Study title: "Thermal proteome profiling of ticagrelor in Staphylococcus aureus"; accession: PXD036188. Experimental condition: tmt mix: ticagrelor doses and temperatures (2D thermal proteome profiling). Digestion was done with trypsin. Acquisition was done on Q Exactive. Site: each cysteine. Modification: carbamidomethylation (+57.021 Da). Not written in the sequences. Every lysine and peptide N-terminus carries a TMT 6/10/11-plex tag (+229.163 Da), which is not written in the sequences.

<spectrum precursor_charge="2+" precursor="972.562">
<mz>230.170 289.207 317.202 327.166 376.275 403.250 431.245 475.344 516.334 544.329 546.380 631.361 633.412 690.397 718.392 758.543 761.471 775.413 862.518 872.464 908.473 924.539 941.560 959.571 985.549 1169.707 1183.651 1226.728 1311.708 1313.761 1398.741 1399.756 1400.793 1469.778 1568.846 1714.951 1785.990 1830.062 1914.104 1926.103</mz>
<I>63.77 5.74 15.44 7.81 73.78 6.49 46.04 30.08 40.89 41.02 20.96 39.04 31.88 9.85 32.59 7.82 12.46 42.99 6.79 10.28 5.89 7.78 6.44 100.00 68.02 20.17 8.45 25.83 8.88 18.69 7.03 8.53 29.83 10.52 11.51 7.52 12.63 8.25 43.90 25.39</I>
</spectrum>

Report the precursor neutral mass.
Taking the proton mass 1.00728 off the m/z and then multiplying by 2 gives 1943.109 Da.

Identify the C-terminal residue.
Lysine, written K.

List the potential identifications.
SNISSGPLPTQSAVK - near certain

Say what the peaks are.
230.170 is intact tag, 289.207 is a(1), 317.202 is b(1), 327.166 is internal PTQ, 376.275 is y(1), 403.250 is a(2), 431.245 is b(2), 475.344 is y(2), 516.334 is a(3), 544.329 is b(3), 546.380 is y(3), 631.361 is b(4), 633.412 is y(4), 690.397 is a(5), 718.392 is b(5), 761.471 is y(5), 775.413 is b(6), 862.518 is y(6), 872.464 is b(7), 941.560 is y(7)-H2O, 959.571 is y(7), 985.549 is b(8), 1169.707 is y(9), 1183.651 is b(10), 1226.728 is y(10), 1311.708 is b(11), 1313.761 is y(11), 1398.741 is b(12), 1399.756 is b(12) iso1, 1400.793 is y(12), 1469.778 is b(13), 1568.846 is b(14)

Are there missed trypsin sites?
No, none.

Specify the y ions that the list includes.
y1, y2, y3, y4, y5, y6, y7, y9, y10, y11 and y12.

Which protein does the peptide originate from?
Aspartate aminotransferase (QU38_06840, A0AA40JN66), residues 304 to 318 (shared; other genes: 12).

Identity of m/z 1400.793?
Peak at m/z 1400.793, assigned y(12): the last 12 residues (SSGPLPTQSAVK), charge 1+.